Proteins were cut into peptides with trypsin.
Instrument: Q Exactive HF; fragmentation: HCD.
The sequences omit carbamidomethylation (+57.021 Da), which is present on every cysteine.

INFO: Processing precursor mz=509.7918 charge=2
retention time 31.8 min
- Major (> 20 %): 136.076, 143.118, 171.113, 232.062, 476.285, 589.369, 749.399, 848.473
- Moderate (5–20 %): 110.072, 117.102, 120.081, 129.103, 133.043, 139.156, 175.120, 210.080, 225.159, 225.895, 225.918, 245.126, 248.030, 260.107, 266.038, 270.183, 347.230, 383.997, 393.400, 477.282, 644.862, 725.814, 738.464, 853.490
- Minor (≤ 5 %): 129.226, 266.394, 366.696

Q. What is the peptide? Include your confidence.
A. GLVCLTLSR
Est. probability: 0.99

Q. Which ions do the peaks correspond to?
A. 133.04 (immonium C(cam)) | 143.12 (a2) | 171.11 (b2) | 175.12 (y1) | 245.13 (y2-NH3) | 260.11 (VC internal) | 270.18 (b3) | 366.70 (y6-NH3++) | 476.29 (y4) | 589.37 (y5) | 749.40 (y6) | 848.47 (y7)

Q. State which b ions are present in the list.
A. b2 and b3.

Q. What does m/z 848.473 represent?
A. The ion observed at m/z 848.473 is y7. It represents the last 7 residues (VCLTLSR), charge 1+.

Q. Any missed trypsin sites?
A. Missed sites: 0.

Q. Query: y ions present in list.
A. y1, y4, y5, y6 and y7.